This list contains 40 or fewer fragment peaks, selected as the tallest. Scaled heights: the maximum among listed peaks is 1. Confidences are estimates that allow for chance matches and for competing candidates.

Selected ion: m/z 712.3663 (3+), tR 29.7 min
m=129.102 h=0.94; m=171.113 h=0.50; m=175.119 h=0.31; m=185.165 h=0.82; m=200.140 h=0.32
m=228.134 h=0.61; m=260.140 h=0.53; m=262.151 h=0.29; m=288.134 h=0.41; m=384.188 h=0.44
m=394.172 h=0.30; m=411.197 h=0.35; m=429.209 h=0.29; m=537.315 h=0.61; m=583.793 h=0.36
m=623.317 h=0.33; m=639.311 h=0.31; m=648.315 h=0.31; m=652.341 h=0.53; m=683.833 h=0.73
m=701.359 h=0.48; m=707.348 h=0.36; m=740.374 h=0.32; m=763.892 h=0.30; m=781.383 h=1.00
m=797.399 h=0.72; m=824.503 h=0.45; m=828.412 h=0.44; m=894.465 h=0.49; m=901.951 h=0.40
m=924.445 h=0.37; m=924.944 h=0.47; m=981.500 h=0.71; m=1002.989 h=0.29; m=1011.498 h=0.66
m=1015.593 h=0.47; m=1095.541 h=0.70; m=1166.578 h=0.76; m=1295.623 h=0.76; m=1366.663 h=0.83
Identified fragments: 781.383 is y6 | 1366.663 is y12 | 1295.623 is y11 | 1166.578 is y10 | 683.833 is y12 2+ | 797.399 is y14 2+ | 981.500 is y8 | 1095.541 is y9 | 1011.498 is y19 2+ | 228.134 is b3 | 537.315 is y4 | 652.341 is y5 | 171.113 is b2 | 894.465 is y7 | 583.793 is y10 2+ | 411.197 is b5-H2O | 200.140 is a3 | 740.374 is y13 2+ | 175.119 is y1 | 648.315 is y11 2+ | 639.311 is b7-NH3 | 262.151 is y2 | 429.209 is b5 | 1002.989 is y19-NH3 2+
Peptide call: IGGNSINLAEANSLEDFKSR
Chance of being right: 0.99
Mods: none; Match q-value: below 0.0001; Protein: Glycoside hydrolase family 31 (Amuc_1008, B2UQU9); Organism: Akkermansia muciniphila; Observed mass: 2134.077 Da

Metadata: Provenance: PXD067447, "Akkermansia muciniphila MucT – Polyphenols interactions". Taxon: Akkermansia muciniphila ATCC BAA-835. The sample: strain: MucT (ATCC BAA-835); material: cells; medium: basal medium; treatment: vehicle control; time: 21 h. Digestion: trypsin. Peptides were fragmented with HCD and the spectra were recorded on Orbitrap Exploris 480.